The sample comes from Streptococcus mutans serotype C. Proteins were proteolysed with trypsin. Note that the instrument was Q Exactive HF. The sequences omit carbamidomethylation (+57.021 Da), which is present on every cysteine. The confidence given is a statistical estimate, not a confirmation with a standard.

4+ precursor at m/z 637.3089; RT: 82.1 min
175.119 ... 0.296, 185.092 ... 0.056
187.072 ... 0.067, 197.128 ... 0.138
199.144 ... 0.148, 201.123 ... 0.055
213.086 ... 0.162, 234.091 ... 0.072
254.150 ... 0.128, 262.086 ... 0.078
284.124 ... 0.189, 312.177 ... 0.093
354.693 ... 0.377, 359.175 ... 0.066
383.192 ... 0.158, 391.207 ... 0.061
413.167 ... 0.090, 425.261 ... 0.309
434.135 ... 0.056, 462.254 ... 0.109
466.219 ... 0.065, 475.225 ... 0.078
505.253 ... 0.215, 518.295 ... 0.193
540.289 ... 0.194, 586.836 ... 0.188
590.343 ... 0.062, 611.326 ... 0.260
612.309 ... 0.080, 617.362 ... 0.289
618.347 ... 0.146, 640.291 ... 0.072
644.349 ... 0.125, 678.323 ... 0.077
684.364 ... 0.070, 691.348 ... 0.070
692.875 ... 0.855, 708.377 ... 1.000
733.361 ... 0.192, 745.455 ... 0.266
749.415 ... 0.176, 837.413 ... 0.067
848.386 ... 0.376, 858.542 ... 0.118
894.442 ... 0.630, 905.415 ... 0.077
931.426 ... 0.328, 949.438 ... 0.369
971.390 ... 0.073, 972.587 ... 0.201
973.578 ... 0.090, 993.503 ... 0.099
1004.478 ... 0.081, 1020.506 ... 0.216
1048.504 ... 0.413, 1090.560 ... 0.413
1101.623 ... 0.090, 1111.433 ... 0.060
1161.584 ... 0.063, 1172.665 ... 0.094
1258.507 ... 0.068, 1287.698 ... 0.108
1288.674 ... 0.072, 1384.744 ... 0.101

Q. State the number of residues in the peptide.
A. A total of 22 residues.

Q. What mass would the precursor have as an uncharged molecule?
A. Take the m/z, subtract 1.00728, multiply what remains by 4, and you get 2545.206 Da.

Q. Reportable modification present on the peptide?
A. No, nothing to report.

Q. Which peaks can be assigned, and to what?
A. 175.119 (y1+ +R) | 312.177 (y2+ +H) | 425.261 (y3+ +I) | 540.289 (y4+ +D) | 611.326 (y5+ +A) | 708.377 (y6+ +P) | 354.693 (y6++) | 837.413 (y7+ +E) | 894.442 (y8+ +G) | 993.503 (y9+ +V) | 1090.560 (y10+ +P) | 199.144 (b2+ +VV) | 359.175 (b3+ +C) | 691.348 (y6-NH3+) | 254.150 (internal-PVG) | 284.124 (internal-GEP) | 383.192 (internal-PVGE) | 413.167 (internal-EPAD) | 434.135 (internal-CTGD)

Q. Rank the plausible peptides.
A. VVCTGDFKFDWTPVGEPADIHR
Confidence: firm
Probably mixed in: RYANLDDTVIPDAENLKVTLER (4+), giving 391.207 (b3+) | 505.253 (b4+) | 518.295 (y4+) | 617.362 (y5+) | 733.361 (b6+) | 745.455 (y6+) | 848.386 (b7+) | 858.542 (y7+) | 949.438 (b8+) | 972.587 (y8+) | 1048.504 (b9+) | 1101.623 (y9+) | 1161.584 (b10+) | 1172.665 (y10+) | 1287.698 (y11+) | 1384.744 (y12+)